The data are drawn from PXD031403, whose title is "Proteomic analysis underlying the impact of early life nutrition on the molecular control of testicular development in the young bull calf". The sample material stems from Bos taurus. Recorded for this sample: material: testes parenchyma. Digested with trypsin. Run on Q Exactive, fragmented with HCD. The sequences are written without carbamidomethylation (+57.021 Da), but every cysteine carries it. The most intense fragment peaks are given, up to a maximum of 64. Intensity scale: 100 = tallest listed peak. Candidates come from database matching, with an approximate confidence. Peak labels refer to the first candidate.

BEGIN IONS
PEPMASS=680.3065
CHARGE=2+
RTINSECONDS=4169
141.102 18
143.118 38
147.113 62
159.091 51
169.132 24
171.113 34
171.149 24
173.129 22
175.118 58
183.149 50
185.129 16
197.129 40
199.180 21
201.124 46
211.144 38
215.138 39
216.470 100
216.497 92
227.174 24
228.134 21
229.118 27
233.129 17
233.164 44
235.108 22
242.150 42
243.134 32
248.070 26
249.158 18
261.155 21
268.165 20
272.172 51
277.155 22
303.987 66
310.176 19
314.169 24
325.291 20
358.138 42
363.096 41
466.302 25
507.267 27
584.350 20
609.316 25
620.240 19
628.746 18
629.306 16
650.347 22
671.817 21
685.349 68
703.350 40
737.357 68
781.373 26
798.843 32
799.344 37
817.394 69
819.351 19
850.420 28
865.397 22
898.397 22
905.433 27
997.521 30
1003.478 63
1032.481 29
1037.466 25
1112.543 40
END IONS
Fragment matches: y1 +R 175.118 | y4 +GFQ 507.267 | y6 +TE 737.357 | y8 +FL 997.521 | y9 +D 1112.543 | b2 +SC 248.070 | b3 +D 363.096
Candidates:
- SCDFLTEGFQR, 90%
Elemental formula: C58H86N16O20S
Explained intensity: 13%
Bonds covered: 5 of 10
Source protein: NHS actin remodeling regulator (NHS, A0ABI0NLQ9)
Precursor neutral mass: 1358.598 Da
Residues whose order the peaks leave open: S1-C2, F4-L5, T6-E7, G8-Q10
Likely interfering peptide: NDQWNWDNIR [z=2] - b3 358.138 | y5 703.350 | y6 817.394 | y7 1003.478